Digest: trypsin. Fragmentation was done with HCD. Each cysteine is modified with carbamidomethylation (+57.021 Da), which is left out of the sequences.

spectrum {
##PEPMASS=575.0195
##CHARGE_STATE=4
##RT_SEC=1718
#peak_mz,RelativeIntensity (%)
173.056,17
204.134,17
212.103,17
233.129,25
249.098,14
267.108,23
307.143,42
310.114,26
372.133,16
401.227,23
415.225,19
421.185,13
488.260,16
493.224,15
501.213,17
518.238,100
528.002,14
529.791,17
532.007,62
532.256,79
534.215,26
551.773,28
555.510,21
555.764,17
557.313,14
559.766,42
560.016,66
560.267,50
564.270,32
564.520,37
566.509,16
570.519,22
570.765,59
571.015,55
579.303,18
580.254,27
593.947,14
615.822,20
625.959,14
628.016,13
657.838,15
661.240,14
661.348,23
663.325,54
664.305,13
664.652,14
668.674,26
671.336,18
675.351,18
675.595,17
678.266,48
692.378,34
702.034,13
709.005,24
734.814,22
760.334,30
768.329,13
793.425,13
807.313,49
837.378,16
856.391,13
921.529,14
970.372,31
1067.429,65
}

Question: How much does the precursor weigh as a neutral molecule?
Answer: The value is 2296.049 Da, the product of (m/z − 1.00728) and 4.

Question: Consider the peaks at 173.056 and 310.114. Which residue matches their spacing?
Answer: For a gap of 137.058, the match is histidine (H), with residue mass 137.059.

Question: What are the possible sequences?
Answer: [+43.0058]-EHLRIHSGEKPYECPNCK
Certainty: 0.99
Close rivals: none

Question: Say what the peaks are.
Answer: y4 at 518.238, y17^4 iso1 at 532.256, y8 at 1067.429, y17^4 at 532.007, prec-NH3^4 at 570.765, prec-NH3^4 iso1 at 571.015, y16^3 at 663.325, y6 at 807.313, y5 at 678.266, y2 at 307.143, b5 at 692.378, y7 at 970.372, b9^2 at 551.773, y8^2 at 534.215, b2 at 310.114, y17^3 at 709.005, y12^2 at 734.814, prec-H2O^4 at 570.519, b10^2 at 615.822, b6^2 at 415.225, b4 at 579.303, b5-NH3 at 675.351, b3^2 at 212.103, b1 at 173.056, y4-NH3 at 501.213, internal-CPN at 372.133, y5-NH3 at 661.240, b14^3 at 593.947, y3 at 421.185, b16^3 at 664.305